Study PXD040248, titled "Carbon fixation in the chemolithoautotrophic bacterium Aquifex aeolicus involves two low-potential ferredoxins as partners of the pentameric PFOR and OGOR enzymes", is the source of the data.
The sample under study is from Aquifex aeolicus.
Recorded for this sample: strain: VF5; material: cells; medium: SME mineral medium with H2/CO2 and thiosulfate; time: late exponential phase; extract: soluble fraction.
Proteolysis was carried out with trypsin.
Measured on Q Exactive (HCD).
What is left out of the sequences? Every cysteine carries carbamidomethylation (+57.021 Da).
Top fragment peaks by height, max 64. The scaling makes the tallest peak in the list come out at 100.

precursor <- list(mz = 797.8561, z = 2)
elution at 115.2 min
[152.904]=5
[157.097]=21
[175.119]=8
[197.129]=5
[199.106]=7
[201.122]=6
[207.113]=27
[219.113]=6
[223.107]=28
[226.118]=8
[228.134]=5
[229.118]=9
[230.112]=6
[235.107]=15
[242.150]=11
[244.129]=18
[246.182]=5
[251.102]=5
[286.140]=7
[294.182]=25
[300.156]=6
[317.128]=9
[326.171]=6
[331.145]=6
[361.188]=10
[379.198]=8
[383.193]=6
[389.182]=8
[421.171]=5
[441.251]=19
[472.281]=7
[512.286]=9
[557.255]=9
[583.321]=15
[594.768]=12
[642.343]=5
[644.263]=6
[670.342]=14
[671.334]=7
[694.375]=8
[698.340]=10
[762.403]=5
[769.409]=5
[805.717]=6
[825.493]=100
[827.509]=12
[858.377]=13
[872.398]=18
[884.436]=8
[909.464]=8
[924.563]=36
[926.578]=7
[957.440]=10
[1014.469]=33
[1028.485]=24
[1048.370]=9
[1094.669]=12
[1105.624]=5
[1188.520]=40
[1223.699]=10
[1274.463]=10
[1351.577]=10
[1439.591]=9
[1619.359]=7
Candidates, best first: unassigned